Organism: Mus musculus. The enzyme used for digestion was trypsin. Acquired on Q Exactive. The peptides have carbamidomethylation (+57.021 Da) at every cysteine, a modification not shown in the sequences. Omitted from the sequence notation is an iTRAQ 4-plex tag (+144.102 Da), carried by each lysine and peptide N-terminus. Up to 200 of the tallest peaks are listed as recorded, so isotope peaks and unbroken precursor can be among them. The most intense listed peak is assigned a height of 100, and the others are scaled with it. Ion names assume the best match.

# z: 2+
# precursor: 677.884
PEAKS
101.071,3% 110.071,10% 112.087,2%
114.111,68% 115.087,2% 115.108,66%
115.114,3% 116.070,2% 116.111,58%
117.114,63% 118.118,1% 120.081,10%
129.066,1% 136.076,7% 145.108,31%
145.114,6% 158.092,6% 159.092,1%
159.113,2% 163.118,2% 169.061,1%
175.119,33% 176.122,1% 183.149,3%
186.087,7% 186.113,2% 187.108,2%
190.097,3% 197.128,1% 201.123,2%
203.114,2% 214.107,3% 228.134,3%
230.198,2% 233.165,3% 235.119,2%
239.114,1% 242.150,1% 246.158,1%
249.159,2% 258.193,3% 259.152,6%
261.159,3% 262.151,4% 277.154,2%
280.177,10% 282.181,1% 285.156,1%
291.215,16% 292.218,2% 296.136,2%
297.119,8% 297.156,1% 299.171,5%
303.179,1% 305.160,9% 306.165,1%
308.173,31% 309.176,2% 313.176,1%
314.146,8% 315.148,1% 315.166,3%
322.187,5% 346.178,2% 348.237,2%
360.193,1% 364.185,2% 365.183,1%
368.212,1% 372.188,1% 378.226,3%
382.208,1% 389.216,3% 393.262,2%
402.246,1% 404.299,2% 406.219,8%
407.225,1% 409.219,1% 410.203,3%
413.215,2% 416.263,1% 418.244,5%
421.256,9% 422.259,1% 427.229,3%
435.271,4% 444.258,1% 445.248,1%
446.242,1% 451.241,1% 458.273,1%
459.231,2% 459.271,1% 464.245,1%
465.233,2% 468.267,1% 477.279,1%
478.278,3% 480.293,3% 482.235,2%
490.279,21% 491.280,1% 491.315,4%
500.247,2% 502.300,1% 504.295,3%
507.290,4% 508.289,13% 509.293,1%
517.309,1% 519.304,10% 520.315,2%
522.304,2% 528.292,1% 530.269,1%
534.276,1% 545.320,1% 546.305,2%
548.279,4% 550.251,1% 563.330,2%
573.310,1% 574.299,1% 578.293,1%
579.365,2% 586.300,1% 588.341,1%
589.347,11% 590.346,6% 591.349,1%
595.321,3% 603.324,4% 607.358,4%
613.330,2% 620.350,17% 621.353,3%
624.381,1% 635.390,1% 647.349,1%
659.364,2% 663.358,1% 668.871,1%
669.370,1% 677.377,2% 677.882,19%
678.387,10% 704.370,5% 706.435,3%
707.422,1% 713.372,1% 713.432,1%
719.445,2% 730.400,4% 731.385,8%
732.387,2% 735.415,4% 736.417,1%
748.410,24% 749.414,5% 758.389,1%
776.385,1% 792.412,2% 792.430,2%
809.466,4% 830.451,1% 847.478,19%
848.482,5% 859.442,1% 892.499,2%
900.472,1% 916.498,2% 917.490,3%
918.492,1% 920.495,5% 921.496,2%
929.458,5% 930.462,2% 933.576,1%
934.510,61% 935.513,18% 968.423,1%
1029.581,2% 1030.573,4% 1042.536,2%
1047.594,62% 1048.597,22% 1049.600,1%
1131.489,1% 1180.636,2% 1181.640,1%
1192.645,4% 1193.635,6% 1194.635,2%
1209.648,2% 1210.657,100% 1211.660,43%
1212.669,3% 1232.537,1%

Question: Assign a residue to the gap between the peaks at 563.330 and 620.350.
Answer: The distance between the peaks is 57.020, which fits the residue mass of glycine (G), 57.021.

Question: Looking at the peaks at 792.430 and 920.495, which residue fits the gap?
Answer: The difference is 128.065, which corresponds to glutamine (Q), residue mass 128.059.

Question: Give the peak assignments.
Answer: 175.119 y1 +R, 322.187 y2 +F, 435.271 y3 +L, 563.330 y4 +Q, 620.350 y5 +G, 748.410 y6 +Q, 847.478 y7 +V, 934.510 y8 +S, 1047.594 y9 +L, 308.173 b1 +Y, 421.256 b2 +L, 508.289 b3 +S, 607.358 b4 +V, 735.415 b5 +Q, 792.430 b6 +G, 920.495 b7 +Q, 158.092 y1-NH3, 305.160 y2-NH3, 418.244 y3-NH3, 545.320 y4-H2O, 546.305 y4-NH3, 603.324 y5-NH3, 731.385 y6-NH3, 830.451 y7-NH3, 916.498 y8-H2O, 917.490 y8-NH3, 1029.581 y9-H2O, 1030.573 y9-NH3, 490.279 b3-H2O, 589.347 b4-H2O, 280.177 a1, 393.262 a2, 480.293 a3, 579.365 a4, 707.422 a5, 892.499 a7, 677.882 prec^2+, 159.113 internal SV-CO, 186.087 internal QG, 187.108 internal SV, 201.123 internal LS, 228.134 internal VQ, 233.165 internal LF-CO, 242.150 internal QL, 261.159 internal LF, 285.156 internal VQG, 297.156 internal SVQ-H2O, 299.171 internal GQL, 314.146 internal QGQ, 315.166 internal SVQ, 372.188 internal SVQG, 389.216 internal QLF, 413.215 internal VQGQ, 427.229 internal QGQL, 446.242 internal GQLF, 101.071 imm(Q), 112.087 imm(R-NH3), 120.081 imm(F), 136.076 imm(Y), 145.108 intact tag, 114.111 tag reporter, 115.108 tag reporter, 115.114 tag reporter, 116.111 tag reporter, 117.114 tag reporter, 118.118 tag reporter isotope, 176.122 y1 isotope, 306.165 y2-NH3 isotope, 309.176 b1 isotope, 315.148 internal QGQ isotope, 422.259 b2 isotope, 491.280 b3-H2O isotope, 509.293 b3 isotope, 590.346 b4-H2O isotope, 591.349 b4-H2O 2nd isotope, 621.353 y5 isotope, 678.387 prec^2+ isotope, 732.387 y6-NH3 isotope, 736.417 b5 isotope, 749.414 y6 isotope, 848.482 y7 isotope, 918.492 y8-NH3 isotope, 921.496 b7 isotope, 935.513 y8 isotope, 1048.597 y9 isotope, 1049.600 y9 2nd isotope

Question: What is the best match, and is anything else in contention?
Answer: YLSVQGQLFR, probability 0.99

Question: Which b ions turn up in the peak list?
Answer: b1, b2, b3, b4, b5, b6 and b7.

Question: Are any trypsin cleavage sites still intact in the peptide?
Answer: None present.

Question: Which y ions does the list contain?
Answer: y1, y2, y3, y4, y5, y6, y7, y8 and y9.

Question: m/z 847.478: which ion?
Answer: m/z 847.478 corresponds to y7, i.e. the last 7 residues (VQGQLFR), charge 1+.